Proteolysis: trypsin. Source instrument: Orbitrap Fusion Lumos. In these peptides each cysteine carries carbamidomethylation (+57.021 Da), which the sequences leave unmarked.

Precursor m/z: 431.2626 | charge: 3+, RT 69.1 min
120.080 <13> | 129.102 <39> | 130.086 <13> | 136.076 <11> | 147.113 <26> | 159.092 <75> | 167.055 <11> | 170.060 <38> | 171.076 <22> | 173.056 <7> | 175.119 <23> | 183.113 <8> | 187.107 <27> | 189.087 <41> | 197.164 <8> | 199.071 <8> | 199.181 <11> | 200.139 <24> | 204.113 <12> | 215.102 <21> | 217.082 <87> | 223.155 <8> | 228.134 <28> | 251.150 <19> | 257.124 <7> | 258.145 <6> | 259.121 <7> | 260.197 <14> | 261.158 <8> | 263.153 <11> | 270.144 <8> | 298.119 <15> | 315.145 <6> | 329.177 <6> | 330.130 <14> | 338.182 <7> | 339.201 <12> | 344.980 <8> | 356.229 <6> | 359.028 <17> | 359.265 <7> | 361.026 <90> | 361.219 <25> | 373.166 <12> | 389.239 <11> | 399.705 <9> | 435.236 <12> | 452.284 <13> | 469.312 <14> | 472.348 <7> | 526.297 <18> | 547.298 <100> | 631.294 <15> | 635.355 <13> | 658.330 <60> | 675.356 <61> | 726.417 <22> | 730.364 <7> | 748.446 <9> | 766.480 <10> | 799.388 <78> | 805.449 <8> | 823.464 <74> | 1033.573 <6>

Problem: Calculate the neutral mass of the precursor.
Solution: First m/z − 1.00728, then × 3: 1290.766 Da.

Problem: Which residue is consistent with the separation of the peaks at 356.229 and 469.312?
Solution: Gap of 113.083 observed, consistent with residue mass 113.084 for leucine or isoleucine (L/I).

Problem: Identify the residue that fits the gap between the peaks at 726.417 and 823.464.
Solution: Subtraction gives 97.047, which matches the residue mass of proline (P) (97.053).

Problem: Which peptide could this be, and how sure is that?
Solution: KLNLPSLHLEK (99%)

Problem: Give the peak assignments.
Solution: 147.113 y1+, 389.239 y3+, 526.297 y4+, 726.417 y6+, 823.464 y7+, 356.229 b3+, 469.312 b4+, 766.480 b7+, 129.102 y1-H2O+, 130.086 y1-NH3+, 258.145 y2-H2O+, 805.449 y7-H2O+, 1033.573 y9-NH3+, 339.201 b3-NH3+, 452.284 b4-NH3+

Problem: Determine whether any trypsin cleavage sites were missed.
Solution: 1 missed, following K1.

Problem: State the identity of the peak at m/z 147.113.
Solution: Assignment for m/z 147.113: y1+, i.e. the last residue (K), charge 1+.

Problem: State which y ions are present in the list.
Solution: y1, y3, y4, y6 and y7.